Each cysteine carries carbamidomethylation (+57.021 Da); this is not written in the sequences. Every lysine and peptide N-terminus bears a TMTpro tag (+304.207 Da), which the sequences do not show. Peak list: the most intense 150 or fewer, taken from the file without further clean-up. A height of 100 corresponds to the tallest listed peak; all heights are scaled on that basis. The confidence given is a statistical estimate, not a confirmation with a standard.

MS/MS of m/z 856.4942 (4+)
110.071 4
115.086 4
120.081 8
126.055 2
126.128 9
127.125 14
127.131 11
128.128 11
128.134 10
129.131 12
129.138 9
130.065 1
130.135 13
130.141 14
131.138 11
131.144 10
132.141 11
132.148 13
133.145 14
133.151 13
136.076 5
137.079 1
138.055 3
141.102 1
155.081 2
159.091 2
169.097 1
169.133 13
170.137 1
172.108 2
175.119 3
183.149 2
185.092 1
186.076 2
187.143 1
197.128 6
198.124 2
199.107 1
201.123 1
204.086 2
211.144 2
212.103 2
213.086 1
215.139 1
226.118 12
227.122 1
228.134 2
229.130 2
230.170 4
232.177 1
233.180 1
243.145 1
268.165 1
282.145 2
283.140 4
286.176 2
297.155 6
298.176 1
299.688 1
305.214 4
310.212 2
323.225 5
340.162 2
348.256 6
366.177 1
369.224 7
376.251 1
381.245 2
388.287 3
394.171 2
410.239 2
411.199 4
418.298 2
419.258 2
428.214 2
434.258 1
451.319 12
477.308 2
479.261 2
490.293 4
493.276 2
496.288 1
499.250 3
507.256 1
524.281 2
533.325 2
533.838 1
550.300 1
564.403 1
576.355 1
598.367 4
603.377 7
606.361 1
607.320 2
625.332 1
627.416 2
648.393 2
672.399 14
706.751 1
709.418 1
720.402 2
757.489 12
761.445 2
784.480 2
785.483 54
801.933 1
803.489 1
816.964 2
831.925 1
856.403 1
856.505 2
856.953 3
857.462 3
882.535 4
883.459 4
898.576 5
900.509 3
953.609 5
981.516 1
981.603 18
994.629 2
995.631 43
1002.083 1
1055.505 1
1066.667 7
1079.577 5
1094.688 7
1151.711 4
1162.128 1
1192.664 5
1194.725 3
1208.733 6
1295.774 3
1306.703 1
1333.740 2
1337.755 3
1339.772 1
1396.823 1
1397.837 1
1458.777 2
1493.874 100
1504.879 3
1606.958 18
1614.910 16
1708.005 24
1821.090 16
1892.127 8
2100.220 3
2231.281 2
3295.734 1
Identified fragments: 175.119 -> y1, 369.224 -> y3, 898.576 -> y5, 995.631 -> y6, 1066.667 -> y7, 533.838 -> y7++, 1194.725 -> y8, 1295.774 -> y9, 648.393 -> y9++, 1396.823 -> y10, 1493.874 -> y11, 1606.958 -> y12, 1708.005 -> y13, 1821.090 -> y14, 1892.127 -> y15, 2231.281 -> y19, 419.258 -> b1, 490.293 -> b2, 603.377 -> b3, 883.459 -> b5, 1079.577 -> b7, 1192.664 -> b8, 1306.703 -> b10, 1002.083 -> y16-NH3++, 2100.220 -> y17-NH3, 672.399 -> b4-H3PO4, 785.483 -> b5-H3PO4, 882.535 -> b6-H3PO4, 981.603 -> b7-H3PO4, 1094.688 -> b8-H3PO4, 1151.711 -> b9-H3PO4, 1208.733 -> b10-H3PO4, 1504.879 -> b13-H3PO4, 141.102 -> internal AP-CO, 155.081 -> internal GP, 169.097 -> internal AP, 169.133 -> internal PV-CO, 183.149 -> internal LP-CO, 187.143 -> internal LT-CO, 197.128 -> internal PV, 198.124 -> internal PQ-CO, 199.107 -> internal PT, 211.144 -> internal LP, 212.103 -> internal GGP, 215.139 -> internal LT, 226.118 -> internal PQ, 228.134 -> internal IGG, 268.165 -> internal ALT-H2O, 283.140 -> internal GPQ, 286.176 -> internal ALT, 297.155 -> internal PQA, 310.212 -> internal LPV, 340.162 -> internal GGPQ, 394.171 -> internal IS[Phospho]L, 410.239 -> internal PQAL, 428.214 -> internal PTTQ, 499.250 -> internal PTTQA, 627.416 -> internal PPK, 305.214 -> whole tag, 126.128 -> reporter ion, 127.125 -> reporter ion, 127.131 -> reporter ion, 128.128 -> reporter ion, 128.134 -> reporter ion, 129.131 -> reporter ion, 129.138 -> reporter ion, 130.135 -> reporter ion, 130.141 -> reporter ion, 131.138 -> reporter ion, 131.144 -> reporter ion, 132.141 -> reporter ion, 132.148 -> reporter ion, 133.145 -> reporter ion, 133.151 -> reporter ion, 170.137 -> internal PV-CO M+1, 227.122 -> internal PQ M+1, 1397.837 -> y10 M+1
Best match: NAIS[Phospho]LPVIGGPQALTLPTTQAPPKPPR
Reliability: confident, 99%
Elemental formula: C140[13C]14H259N36[15N]4O44P | Explained intensity: 77% | Protein match: Cdc42 effector protein 2 (Cdc42ep2, Q5PQP4) | Protein positions: 106-132 | Organism: Rattus norvegicus | Measured neutral mass: 3421.948 Da | Order not fixed by the main ion series: S4-L5, P6-V7, P11-Q12, P23-K24

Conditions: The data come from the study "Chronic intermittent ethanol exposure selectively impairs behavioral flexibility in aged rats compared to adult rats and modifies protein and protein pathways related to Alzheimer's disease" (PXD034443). The sample was taken from Rattus norvegicus. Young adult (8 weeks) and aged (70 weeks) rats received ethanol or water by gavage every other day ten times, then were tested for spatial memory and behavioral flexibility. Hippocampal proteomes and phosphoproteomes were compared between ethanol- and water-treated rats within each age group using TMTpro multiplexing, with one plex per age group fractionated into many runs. Digestion enzyme: trypsin. Acquisition instrument: Q Exactive HF.